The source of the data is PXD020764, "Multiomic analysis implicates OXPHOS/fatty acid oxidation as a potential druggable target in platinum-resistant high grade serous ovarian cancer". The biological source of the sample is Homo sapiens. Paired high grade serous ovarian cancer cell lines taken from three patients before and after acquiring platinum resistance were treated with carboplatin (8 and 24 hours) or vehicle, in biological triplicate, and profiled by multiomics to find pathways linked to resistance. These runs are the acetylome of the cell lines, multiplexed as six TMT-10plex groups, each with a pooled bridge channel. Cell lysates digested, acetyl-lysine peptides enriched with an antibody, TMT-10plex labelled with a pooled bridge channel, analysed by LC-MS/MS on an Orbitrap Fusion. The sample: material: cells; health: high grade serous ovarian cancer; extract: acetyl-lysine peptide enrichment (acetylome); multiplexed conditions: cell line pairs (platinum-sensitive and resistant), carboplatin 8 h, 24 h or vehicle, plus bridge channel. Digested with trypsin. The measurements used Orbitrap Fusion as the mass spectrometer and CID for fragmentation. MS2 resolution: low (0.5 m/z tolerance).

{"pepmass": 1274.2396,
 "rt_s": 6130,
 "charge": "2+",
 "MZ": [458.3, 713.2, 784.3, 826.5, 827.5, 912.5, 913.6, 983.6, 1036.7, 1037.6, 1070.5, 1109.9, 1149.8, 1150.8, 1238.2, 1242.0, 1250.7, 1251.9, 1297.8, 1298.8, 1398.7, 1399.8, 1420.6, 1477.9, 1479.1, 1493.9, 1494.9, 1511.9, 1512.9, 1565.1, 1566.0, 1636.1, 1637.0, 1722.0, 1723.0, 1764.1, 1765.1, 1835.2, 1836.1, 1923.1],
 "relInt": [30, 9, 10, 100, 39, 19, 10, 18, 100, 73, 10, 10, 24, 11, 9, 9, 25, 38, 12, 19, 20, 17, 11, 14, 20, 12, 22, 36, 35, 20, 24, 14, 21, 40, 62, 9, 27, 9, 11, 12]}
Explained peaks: 458.3 b2 | 826.5 y7 | 827.5 y7 iso1 | 912.5 b7 | 913.6 b7 iso1 | 983.6 b8 | 1036.7 y9 | 1037.6 y9 iso1 | 1070.5 b9 | 1149.8 y10 | 1150.8 y10 iso1 | 1250.7 y11 | 1297.8 b11 | 1398.7 b12 | 1399.8 b12 iso1 | 1477.9 y13 | 1493.9 b13-18 | 1494.9 b13-17 | 1511.9 b13 | 1512.9 b13 iso1 | 1565.1 y14 | 1566.0 y14 iso1 | 1636.1 y15 | 1722.0 b15 | 1764.1 y16 | 1835.2 y17 | 1836.1 y17 iso1
Rank 1: [TMT6plex]-EVPASAQASGK[Acetyl]TLPIPVQITLR
Estimated probability: 0.99
PTMs: a TMT 6/10/11-plex tag on the N-terminus and acetylation on K11; Error: +0.5 ppm; Cleavages seen: 10 of 21; Protein match: Histone acetyltransferase KAT5 (KAT5, Q92993); Precursor neutral mass: 2546.465 Da; Residues whose order the peaks leave open: E1-V2, P3-S5, G10-K11, P14-I15, P16-R22